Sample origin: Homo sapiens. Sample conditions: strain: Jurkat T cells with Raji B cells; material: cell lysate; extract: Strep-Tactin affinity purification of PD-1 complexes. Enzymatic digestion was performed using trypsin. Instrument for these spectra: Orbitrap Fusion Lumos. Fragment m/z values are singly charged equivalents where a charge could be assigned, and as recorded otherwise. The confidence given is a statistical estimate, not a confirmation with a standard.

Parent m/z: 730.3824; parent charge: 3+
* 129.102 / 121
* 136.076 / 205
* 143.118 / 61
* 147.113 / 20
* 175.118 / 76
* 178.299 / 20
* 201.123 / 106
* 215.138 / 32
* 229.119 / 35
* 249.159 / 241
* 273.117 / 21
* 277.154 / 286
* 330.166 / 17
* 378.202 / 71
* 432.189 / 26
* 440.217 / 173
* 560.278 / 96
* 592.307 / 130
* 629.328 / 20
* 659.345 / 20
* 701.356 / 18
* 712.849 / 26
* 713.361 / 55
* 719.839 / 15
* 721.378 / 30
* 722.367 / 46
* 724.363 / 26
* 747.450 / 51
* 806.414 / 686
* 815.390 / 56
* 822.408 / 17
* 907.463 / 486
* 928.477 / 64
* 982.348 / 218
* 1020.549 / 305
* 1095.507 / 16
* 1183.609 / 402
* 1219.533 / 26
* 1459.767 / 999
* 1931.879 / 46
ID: KAALSALESFLKQVSNM[+15.9949]VAK, carrying a calcium ion in place of two protons (+37.947 Da) at an undetermined site (40%); something else (60%)
Annotation: b15++ = 806.414, y9 = 1020.549, y1-H2O = 129.102, y2-NH3 = 201.123, y14-H2O++ = 815.390, b13++ = 713.361, internal NM[+15.9949]VA = 432.189, y1 = 147.113, b8 = 822.408